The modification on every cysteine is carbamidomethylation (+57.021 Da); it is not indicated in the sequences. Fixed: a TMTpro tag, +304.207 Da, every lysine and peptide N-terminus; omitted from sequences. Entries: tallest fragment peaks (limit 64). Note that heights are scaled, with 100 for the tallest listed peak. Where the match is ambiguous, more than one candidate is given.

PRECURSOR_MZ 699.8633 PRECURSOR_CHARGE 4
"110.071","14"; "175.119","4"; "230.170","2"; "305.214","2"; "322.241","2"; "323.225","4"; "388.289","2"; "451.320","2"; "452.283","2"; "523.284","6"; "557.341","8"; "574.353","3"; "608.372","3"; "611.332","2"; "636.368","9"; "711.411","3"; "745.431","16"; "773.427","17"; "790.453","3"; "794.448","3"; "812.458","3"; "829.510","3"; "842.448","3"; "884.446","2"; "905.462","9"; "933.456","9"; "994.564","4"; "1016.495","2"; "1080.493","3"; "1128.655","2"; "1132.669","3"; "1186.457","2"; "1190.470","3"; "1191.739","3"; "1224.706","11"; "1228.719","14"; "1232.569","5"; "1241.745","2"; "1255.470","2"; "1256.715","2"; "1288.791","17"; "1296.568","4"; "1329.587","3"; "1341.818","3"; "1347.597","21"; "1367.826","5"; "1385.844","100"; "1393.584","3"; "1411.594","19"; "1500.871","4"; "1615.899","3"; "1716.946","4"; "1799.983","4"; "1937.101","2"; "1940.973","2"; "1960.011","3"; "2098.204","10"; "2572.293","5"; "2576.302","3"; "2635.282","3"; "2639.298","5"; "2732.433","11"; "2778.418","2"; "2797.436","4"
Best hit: W[+31.9898]LHCM[+15.9949]TDDPPTTKPLTAR
Match probability: 0.90
Modifications: dioxidation on W1 and oxidation on M5; Monoisotopic mass: 2795.4232 Da; Matched intensity: 70%
Assigned peaks:
- 110.071: immonium H
- 175.119: y1
- 305.214: tag ion
- 523.284: b1
- 557.341: y5
- 608.372: a2
- 636.368: b2
- 745.431: a3
- 773.427: b3
- 829.510: int PPTTK
- 905.462: a4
- 933.456: b4
- 1016.495: b5-CH4SO
- 1080.493: b5
- 1191.739: y8
- 1232.569: b7-CH4SO
- 1288.791: y9
- 1296.568: b7
- 1347.597: b8-CH4SO
- 1367.826: y10-H2O
- 1385.844: y10
- 1393.584: b8-H2O
- 1411.594: b8
- 1500.871: y11
- 1615.899: y12
- 1716.946: y13
- 1799.983: y14-CH4SO
- 1960.011: y15-CH4SO

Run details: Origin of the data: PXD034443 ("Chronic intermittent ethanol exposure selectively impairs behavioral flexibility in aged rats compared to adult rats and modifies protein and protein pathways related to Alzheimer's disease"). The sample material stems from Rattus norvegicus. Sample conditions: material: hippocampus; time: aged (70 weeks old at start); tmt mix: ethanol gavage and water gavage rats; fraction: 12. Proteins were cut into peptides with trypsin. Data acquired on Q Exactive HF.